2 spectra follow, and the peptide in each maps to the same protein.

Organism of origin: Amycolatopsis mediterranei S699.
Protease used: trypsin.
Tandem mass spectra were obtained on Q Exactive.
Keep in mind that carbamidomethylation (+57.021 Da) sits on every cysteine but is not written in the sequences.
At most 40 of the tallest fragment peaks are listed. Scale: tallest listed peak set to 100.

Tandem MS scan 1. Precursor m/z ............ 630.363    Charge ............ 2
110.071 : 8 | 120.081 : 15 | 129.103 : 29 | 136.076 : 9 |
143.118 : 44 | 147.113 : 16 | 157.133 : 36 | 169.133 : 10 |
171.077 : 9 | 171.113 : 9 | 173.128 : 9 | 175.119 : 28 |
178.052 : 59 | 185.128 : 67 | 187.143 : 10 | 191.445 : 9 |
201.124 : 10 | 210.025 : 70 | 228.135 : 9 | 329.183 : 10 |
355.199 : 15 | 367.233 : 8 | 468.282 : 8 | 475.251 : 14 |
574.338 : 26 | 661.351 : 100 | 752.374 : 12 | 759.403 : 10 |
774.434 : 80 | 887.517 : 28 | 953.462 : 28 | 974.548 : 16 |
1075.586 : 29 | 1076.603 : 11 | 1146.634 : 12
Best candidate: IATSLISVEQAK - very strong, 99%
Peak identities: {"129.10": "y1-H2O", "147.11": "y1", "157.13": "a2", "185.13": "b2", "201.12": "y2-NH3", "329.18": "y3-NH3", "355.20": "b4-H2O", "468.28": "b5-H2O", "475.25": "y4", "661.35": "y6", "774.43": "y7", "887.52": "y8", "974.55": "y9", "1146.63": "y11"}

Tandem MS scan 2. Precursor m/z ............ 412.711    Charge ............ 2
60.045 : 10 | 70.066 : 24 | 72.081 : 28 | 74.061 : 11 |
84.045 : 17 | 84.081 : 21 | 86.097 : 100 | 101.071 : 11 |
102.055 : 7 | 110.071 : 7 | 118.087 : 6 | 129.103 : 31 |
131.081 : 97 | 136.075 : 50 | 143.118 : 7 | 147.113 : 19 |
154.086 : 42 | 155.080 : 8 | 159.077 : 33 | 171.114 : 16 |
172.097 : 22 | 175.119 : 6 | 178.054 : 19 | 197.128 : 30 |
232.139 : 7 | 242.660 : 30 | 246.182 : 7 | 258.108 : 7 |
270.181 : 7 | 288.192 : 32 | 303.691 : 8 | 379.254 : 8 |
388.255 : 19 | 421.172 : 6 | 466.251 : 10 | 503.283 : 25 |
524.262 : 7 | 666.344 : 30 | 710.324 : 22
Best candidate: SAYDAAVK - very strong, 99%
Peak identities: {"60.05": "a1", "72.08": "immonium V", "84.08": "immonium K-NH3", "129.10": "y1-H2O", "131.08": "a2", "136.08": "immonium Y", "147.11": "y1", "159.08": "b2", "246.18": "y2", "258.11": "internal DAA", "388.26": "y4", "421.17": "internal AYDA", "503.28": "y5", "666.34": "y6"}

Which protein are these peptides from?
Alpha-1,2-mannosidase (RAM_23660, A0A9R0NYW6).

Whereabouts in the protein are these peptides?
IATSLISVEQAK (610-621), SAYDAAVK (796-803).

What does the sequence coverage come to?
The covered part amounts to 20 of 1424 residues (1%).